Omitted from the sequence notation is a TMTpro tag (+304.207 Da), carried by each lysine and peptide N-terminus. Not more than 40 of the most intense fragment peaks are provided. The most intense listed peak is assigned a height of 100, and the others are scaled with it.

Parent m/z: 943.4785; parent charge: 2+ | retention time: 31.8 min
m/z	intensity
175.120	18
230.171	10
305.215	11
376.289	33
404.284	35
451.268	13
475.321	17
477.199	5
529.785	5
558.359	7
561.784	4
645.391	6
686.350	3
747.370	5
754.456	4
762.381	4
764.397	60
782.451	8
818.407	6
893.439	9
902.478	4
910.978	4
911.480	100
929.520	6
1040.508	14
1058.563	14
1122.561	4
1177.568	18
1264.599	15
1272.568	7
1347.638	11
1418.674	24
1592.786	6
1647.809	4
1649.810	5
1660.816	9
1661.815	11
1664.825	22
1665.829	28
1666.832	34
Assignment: VAM(+15.99)SHFEPSEYIR (near certain, 99%)
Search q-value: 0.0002
Source protein: Aconitate hydratase, mitochondrial (Aco2, Q99KI0)
Residues: 32-44
Protein's organism: Mus musculus
Precursor neutral mass: 1884.942 Da
Matched peaks: 911.480 prec-CH4SO^2, 764.397 y6, 404.284 b1, 376.289 a1, 1418.674 y12-CH4SO, 175.120 y1, 1177.568 y9, 475.321 b2, 1264.599 y10, 1058.563 b7-CH4SO, 1040.508 y8, 451.268 y3, 305.215 tag ion, 1347.638 y11-CH4SO, 893.439 y7, 782.451 b5-CH4SO, 558.359 b3-CH4SO, 645.391 b4-CH4SO, 929.520 b6-CH4SO, 477.199 int(PSEY), 747.370 y6-NH3, 1122.561 b7, 561.784 b7^2

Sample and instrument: Species sampled: Mus musculus. Sample conditions: material: heart tissue; fraction: 31. The proteins underwent trypsin digestion. Instrument = Q Exactive HF; fragmentation = HCD.